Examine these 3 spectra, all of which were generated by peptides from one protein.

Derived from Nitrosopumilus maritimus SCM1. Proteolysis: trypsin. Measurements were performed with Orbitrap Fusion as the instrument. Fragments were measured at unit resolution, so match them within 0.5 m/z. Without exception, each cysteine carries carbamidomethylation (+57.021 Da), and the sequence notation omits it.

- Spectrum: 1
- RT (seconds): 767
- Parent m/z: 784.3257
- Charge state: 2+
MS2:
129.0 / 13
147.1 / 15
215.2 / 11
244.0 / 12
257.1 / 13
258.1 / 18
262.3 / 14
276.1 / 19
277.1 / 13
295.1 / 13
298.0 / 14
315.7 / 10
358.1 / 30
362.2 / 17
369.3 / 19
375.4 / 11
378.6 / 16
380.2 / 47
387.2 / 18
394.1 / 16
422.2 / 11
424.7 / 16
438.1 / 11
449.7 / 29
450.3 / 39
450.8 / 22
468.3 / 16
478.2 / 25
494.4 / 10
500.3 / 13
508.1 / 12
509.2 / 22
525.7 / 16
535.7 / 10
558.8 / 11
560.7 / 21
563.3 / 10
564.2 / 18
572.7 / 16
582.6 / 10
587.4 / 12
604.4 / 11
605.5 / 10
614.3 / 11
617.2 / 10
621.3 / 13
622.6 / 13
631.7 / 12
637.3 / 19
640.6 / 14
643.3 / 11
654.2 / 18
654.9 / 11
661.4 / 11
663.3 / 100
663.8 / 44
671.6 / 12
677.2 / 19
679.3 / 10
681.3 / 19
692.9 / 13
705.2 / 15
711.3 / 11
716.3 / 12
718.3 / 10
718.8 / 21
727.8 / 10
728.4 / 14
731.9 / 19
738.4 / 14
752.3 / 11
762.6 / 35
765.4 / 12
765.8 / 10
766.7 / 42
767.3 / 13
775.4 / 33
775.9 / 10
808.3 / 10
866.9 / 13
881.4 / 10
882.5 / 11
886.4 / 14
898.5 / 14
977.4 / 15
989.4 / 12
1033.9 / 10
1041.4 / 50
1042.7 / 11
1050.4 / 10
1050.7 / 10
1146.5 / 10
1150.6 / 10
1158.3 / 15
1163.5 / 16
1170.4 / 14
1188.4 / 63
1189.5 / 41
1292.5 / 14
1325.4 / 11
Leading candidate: LEHFCEMTDEEK
Certainty: 99%
Annotation: {"y1-H2O+": 129.0, "y1+": 147.1, "a2+": 215.2, "y2+": 276.1, "b3-H2O+": 362.2, "b3+": 380.2, "y3-H2O+": 387.2, "b4-H2O+": 509.2, "y5+": 621.3, "y10++": 663.3, "y11++": 727.8, "y6+": 752.3, "precursor-H2O++": 775.4, "y7+": 881.4, "y8+": 1041.4, "b9+": 1163.5, "y9+": 1188.4, "y9+ 13C": 1189.5, "b10+": 1292.5, "y10+": 1325.4}

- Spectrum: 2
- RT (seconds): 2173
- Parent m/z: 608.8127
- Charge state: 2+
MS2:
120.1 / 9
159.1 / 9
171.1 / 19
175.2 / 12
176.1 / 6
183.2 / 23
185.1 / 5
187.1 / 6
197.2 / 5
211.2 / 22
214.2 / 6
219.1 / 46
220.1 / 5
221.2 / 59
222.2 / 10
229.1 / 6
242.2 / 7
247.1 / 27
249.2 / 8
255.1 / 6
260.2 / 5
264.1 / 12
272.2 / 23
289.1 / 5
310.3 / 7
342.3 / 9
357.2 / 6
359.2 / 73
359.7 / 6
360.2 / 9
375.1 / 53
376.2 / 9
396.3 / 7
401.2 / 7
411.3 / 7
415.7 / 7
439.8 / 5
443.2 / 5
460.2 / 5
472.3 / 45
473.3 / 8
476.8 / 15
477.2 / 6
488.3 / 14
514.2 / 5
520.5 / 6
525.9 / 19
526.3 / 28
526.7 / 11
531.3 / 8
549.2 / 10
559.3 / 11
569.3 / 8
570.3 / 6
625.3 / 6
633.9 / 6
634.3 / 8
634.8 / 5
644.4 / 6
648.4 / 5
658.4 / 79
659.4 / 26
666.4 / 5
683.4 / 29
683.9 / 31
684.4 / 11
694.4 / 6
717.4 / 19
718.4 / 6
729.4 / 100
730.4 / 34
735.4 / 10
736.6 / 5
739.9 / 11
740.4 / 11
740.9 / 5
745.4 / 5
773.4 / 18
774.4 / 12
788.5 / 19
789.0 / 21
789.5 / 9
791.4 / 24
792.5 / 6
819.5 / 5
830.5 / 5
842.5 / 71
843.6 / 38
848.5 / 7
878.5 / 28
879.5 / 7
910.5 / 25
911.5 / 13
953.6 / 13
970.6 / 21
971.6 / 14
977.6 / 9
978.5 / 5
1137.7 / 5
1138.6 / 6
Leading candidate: DMQLAWISPR
Certainty: 99%
Annotation: {"imm(W)": 159.1, "y1+": 175.2, "a2+": 219.1, "b2-H2O+": 229.1, "b2+": 247.1, "y2-NH3+": 255.1, "y2+": 272.2, "y3-NH3+": 342.3, "b3-H2O+": 357.2, "y3+": 359.2, "b3+": 375.1, "b3+ 13C": 376.2, "a4+": 460.2, "y4+": 472.3, "y4+ 13C": 473.3, "b4+": 488.3, "a5+": 531.3, "b5+": 559.3, "y5+": 658.4, "y5+ 13C": 659.4, "a6+": 717.4, "y6+": 729.4, "y6+ 13C": 730.4, "b6+": 745.4, "y7+": 842.5, "y7+ 13C": 843.6, "y8-NH3+": 953.6, "y8+": 970.6, "y8+ 13C": 971.6}

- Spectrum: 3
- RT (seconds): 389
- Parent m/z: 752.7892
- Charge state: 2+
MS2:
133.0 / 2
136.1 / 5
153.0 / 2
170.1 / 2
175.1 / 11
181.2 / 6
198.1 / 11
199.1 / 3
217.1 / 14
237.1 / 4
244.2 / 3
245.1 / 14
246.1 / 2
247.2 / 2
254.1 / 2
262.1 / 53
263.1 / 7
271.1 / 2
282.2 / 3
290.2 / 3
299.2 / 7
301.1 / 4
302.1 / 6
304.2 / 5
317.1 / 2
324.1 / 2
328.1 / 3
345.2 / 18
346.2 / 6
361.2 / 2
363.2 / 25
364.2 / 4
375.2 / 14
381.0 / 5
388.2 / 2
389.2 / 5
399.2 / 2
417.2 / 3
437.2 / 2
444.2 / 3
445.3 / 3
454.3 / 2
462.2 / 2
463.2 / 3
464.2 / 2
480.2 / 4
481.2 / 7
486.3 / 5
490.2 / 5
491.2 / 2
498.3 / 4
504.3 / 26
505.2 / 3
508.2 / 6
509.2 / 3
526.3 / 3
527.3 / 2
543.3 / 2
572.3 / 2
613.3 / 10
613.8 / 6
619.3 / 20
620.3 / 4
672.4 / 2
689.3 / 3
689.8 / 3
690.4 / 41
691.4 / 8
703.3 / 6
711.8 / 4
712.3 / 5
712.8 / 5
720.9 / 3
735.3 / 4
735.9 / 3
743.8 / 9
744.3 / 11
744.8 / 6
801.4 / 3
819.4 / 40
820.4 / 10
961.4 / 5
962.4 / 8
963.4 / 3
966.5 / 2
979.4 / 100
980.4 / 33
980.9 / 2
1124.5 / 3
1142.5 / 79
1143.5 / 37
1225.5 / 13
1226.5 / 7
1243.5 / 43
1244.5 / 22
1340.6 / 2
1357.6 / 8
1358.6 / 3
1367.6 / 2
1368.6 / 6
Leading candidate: M[+15.9949]NTYCEADEAER
Certainty: 99%
Annotation: {"imm(Y)": 136.1, "y1+": 175.1, "b2-H2O+": 244.2, "b2-NH3+": 245.1, "b2+": 262.1, "y2+": 304.2, "b3-H2O+": 345.2, "b3+": 363.2, "b3+ 13C": 364.2, "y3+": 375.2, "y4-H2O+": 486.3, "y8++": 490.2, "a4+": 498.3, "y4+": 504.3, "y4+ 13C": 505.2, "b4-H2O+": 508.2, "b4+": 526.3, "y10-H2O++": 613.3, "y5+": 619.3, "y5+ 13C": 620.3, "y6-H2O+": 672.4, "y6+": 690.4, "y6+ 13C": 691.4, "precursor-H2O++": 743.8, "y7-H2O+": 801.4, "y7+": 819.4, "y7+ 13C": 820.4, "y8-H2O+": 961.4, "y8-NH3+": 962.4, "y8-NH3+ 13C": 963.4, "y8+": 979.4, "y8+ 13C": 980.4, "y9-H2O+": 1124.5, "y9+": 1142.5, "y9+ 13C": 1143.5, "y10-H2O+": 1225.5, "y10+": 1243.5, "y10+ 13C": 1244.5, "y11-NH3+": 1340.6, "y11+": 1357.6, "y11+ 13C": 1358.6}

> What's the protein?
Periplasmic ligand-binding sensor protein (Nmar_0363, A9A475).

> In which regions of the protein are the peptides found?
LEHFCEMTDEEK (95-106), MNTYCEADEAER (266-277), DMQLAWISPR (469-478).

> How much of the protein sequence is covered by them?
34 of 528 residues, which is 6%.